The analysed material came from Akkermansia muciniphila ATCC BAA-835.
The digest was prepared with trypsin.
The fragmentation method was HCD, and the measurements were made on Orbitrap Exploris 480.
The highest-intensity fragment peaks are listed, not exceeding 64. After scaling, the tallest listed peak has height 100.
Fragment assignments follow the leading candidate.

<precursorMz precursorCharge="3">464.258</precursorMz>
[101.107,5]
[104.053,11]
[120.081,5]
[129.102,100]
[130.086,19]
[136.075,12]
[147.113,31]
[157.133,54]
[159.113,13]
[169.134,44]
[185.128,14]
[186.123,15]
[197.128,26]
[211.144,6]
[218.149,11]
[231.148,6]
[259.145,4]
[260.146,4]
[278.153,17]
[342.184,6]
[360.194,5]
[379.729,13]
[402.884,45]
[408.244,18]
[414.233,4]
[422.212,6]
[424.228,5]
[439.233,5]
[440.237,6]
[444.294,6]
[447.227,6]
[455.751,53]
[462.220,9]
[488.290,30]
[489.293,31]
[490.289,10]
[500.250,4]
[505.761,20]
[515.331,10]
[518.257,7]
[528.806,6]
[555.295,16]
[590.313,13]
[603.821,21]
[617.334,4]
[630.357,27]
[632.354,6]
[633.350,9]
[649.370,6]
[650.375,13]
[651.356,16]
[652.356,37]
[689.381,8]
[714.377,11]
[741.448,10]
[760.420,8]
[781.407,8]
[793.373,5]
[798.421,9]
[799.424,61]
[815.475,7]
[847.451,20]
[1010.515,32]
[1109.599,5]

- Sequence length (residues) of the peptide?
  The peptide is 13 residues long.

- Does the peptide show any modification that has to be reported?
  No modifications to list.

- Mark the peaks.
  147.113: y1 +K
218.149: y2 +A
462.220: y4 +DE
590.313: y5 +K
689.381: y6 +V
760.420: y7 +A
847.451: y8 +S
424.228: y8++
1010.515: y9 +Y
505.761: y9++
555.295: y10++ +V
603.821: y11++ +P
402.884: y11+++
185.128: b2 +AL
129.102: y1-H2O
130.086: y1-NH3
651.356: y12-H2O++
157.133: a2
360.194: int PVY
414.233: int AVKD
447.227: int PVYS
518.257: int PVYSA
101.107: K immonium
136.075: Y immonium

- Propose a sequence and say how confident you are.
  {"ALPVYSAVKDEAK": 0.99}